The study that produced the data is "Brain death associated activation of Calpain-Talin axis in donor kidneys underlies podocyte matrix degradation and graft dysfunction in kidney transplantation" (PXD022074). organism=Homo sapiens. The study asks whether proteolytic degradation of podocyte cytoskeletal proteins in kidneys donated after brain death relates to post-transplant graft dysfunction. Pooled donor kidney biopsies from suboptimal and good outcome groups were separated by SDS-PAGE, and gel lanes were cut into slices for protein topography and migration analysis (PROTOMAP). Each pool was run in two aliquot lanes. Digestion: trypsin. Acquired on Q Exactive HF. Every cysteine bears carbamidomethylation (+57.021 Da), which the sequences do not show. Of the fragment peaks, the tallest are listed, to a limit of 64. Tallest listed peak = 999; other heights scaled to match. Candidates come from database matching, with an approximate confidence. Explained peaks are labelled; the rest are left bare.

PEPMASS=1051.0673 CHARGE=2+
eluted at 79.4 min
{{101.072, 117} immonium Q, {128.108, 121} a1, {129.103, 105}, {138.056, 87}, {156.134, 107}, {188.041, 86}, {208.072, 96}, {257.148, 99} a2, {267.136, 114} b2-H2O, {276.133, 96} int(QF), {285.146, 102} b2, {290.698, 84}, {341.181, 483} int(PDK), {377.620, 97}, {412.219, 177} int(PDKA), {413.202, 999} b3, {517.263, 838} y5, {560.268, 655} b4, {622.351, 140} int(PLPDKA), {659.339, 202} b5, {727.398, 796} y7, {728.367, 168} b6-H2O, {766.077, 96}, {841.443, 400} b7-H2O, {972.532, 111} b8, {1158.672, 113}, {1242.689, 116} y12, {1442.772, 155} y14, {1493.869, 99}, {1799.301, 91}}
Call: (ac)-LEQFVSILMASIPLPDKAS (low)
Observed mass: 2100.120 Da